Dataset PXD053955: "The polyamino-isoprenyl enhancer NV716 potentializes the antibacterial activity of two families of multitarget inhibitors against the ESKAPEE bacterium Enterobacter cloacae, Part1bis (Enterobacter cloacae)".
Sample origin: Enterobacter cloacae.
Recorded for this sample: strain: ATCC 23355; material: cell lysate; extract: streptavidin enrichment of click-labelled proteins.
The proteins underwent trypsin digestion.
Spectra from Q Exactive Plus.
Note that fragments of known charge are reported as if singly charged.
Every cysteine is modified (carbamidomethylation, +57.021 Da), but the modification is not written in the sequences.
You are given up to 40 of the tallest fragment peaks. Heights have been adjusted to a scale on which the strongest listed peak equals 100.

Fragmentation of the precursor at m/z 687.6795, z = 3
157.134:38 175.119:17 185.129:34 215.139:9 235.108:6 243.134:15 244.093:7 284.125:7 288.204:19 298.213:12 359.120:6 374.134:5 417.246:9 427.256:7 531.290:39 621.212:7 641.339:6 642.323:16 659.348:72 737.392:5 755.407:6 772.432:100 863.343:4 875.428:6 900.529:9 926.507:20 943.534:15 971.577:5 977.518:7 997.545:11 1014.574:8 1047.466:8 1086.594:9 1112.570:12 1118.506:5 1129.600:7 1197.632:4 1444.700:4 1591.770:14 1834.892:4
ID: ALLEFDDQDAK(carb)LQNEIR (prob. 0.90)
PTMs: carbamylation on K11 | Calculated mass: 2060.0174 Da | Error: -0.4 ppm | Bonds covered: 12 of 16 | Precursor neutral mass: 2060.017 Da | Order taken from the database: A1-L2, F5-Q8
Ion assignments: [(157.134, "a2"), (175.119, "y1"), (185.129, "b2"), (215.139, "int LE-CO"), (243.134, "int LE"), (244.093, "int DQ"), (288.204, "y2"), (298.213, "b3"), (359.120, "int DDQ"), (417.246, "y3"), (427.256, "b4"), (531.290, "y4"), (641.339, "y5-H2O"), (642.323, "y5-NH3"), (659.348, "y5"), (755.407, "y6-NH3"), (772.432, "y6"), (926.507, "y7-NH3"), (943.534, "y7"), (997.545, "y8-NH3"), (1014.574, "y8"), (1047.466, "b9"), (1112.570, "y9-NH3"), (1118.506, "b10"), (1129.600, "y9")]